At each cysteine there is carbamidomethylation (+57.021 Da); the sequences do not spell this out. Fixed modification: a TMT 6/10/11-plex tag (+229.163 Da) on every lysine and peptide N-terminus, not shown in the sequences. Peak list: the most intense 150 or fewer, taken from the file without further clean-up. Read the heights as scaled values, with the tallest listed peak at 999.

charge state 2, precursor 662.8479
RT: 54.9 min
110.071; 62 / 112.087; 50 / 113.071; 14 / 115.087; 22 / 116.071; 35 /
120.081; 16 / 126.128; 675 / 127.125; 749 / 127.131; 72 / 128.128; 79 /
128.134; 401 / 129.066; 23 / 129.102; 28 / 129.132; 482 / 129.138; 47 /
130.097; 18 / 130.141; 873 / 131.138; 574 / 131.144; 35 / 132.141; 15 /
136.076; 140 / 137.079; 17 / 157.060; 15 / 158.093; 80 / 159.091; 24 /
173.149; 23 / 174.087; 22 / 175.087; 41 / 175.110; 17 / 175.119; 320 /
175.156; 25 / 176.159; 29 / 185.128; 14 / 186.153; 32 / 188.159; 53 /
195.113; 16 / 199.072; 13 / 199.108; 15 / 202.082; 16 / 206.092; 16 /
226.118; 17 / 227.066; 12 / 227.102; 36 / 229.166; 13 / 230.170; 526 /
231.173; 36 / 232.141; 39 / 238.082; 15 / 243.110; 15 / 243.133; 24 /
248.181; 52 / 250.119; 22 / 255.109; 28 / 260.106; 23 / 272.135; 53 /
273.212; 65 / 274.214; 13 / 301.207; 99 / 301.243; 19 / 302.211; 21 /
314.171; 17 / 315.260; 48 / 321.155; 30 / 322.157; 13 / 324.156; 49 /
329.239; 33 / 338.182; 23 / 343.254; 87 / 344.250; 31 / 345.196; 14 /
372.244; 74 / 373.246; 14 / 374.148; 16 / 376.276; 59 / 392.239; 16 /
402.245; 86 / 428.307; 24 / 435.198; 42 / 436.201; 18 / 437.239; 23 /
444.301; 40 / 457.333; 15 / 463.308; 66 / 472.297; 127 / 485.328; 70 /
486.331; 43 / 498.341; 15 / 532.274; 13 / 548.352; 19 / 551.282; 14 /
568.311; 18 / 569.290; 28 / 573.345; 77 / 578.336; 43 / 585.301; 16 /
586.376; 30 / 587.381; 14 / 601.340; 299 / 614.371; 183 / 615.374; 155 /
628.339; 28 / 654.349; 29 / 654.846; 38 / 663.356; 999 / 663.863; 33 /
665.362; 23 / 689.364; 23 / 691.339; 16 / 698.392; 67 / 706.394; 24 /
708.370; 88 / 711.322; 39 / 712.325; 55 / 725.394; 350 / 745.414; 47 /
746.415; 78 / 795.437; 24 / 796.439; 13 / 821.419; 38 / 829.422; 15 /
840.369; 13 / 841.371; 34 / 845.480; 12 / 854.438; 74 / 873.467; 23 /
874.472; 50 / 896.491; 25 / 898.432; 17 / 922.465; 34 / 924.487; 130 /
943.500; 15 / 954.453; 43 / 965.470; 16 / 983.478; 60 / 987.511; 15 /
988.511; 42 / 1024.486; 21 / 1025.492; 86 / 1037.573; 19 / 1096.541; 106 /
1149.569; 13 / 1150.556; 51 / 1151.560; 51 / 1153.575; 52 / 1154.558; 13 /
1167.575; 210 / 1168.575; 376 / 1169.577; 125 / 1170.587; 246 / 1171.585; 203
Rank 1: AALEMQNYR - confident
Mods: only the fixed ones
Chemical formula: C54[13C]4H94N15[15N]O17S
Calculated monoisotopic mass: 1323.6808 Da
Bonds covered: 8 of 8
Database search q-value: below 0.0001
Protein: Protein Smaug homolog 2 (SAMD4B, Q5PRF9)
Species: Homo sapiens
Observed mass: 1323.681 Da
Matched peaks: imm. R-NH3 112.09, reporter 126.13, reporter 127.13, reporter 127.13, reporter 128.13, reporter 128.13, reporter 129.13, reporter 129.14, reporter 130.14, reporter 131.14, reporter 131.14, reporter 13C 132.14, imm. Y 136.08, imm. Y 13C 137.08, y1-NH3 158.09, y1 175.12, cleaved tag 230.17, cleaved tag 13C 231.17, a1 273.21, a1 13C 274.21, b1 301.21, b1 13C 302.21, internal ALE 314.17, y2-NH3 321.16, y2-NH3 13C 322.16, y2 338.18, a2 344.25, b2 372.24, b2 13C 373.25, internal MQN 374.15, y3-NH3 435.20, y3-NH3 13C 436.20, a3 457.33, b3 485.33, b3 13C 486.33, a4 586.38, a4 13C 587.38, b4 614.37, y5 711.32, b5 745.41, y6 840.37, a6 845.48, b6 873.47, b7 987.51, y8 1024.49

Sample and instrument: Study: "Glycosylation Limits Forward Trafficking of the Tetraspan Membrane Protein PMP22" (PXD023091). Species: Homo sapiens. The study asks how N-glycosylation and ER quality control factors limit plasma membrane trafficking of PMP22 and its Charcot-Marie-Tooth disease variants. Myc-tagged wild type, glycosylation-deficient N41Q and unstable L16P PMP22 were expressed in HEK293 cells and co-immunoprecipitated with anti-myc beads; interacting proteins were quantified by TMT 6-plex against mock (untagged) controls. Sample details: strain: HEK293; material: cell lysate; treatment: anti-myc co-immunoprecipitation (PMP22 bait); extract: anti-myc immunoprecipitate; method: TMT 6-plex, MudPIT LC-MS/MS. The enzyme used for digestion was trypsin. Fragmentation | HCD.